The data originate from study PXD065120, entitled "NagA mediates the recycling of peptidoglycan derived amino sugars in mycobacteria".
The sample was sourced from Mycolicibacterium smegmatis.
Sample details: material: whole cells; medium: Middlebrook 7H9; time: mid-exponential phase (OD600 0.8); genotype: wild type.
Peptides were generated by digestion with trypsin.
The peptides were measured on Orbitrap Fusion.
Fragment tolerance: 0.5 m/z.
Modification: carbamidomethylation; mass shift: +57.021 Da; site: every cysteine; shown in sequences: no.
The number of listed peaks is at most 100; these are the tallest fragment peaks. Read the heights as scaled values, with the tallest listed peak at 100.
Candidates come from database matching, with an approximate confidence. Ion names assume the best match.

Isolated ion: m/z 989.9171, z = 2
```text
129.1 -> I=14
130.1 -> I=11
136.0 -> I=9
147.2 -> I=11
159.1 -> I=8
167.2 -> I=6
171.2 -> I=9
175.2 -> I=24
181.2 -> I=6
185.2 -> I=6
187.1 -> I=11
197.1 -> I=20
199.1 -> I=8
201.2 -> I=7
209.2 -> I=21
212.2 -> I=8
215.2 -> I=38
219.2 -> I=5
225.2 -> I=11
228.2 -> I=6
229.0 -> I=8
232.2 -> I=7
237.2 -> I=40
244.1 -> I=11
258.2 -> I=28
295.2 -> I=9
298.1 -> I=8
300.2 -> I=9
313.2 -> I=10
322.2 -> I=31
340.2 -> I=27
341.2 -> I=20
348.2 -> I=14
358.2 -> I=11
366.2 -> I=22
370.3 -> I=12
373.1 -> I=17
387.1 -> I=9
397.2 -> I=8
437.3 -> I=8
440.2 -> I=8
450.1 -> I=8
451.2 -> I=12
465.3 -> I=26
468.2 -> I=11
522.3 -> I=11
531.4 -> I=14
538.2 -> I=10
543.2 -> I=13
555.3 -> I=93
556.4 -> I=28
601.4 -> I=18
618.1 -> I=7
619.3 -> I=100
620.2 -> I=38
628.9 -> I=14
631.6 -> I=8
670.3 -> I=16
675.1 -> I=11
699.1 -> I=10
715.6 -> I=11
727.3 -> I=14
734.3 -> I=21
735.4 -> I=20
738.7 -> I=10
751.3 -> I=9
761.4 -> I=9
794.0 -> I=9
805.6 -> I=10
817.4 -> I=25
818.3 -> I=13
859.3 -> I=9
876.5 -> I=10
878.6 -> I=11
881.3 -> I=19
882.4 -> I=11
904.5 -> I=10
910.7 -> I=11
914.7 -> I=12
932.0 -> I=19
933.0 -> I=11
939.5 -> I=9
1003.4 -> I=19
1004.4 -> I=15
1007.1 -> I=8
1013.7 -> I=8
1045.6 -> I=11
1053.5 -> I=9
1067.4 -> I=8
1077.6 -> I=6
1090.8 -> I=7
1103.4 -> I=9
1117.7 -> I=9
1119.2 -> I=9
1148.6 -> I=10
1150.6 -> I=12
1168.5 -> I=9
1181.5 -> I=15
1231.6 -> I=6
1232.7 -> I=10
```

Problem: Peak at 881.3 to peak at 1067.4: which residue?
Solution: The step is 186.1; tryptophan (W) has residue mass 186.1 and matches it.

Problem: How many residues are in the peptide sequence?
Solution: The peptide is 17 residues long.

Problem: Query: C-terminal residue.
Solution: R = arginine.

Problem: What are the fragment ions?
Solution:
175.2,y1
322.2,y2
451.2,y3
522.3,y4
619.3,y5
734.3,y6
881.3,y7
1067.4,y8
1181.5,y9
358.2,b3
225.2,b2-H2O
340.2,b3-H2O
468.2,b5-H2O
215.2,a2
555.3,a6
159.1,imm. W
620.2,y5 13C
882.4,y7 13C

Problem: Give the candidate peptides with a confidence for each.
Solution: EIDAGPTNNWM[Oxidation]DPAEM[Oxidation]R (0.99)

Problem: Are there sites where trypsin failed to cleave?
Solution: No.

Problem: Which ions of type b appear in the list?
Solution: b3.

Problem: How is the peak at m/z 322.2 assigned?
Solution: For m/z 322.2, the assignment is y2: the last 2 residues (MR), charge 1+.

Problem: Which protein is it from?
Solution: Phosphoenolpyruvate carboxykinase [GTP] (pckG, A0QP32), residues 93 to 109.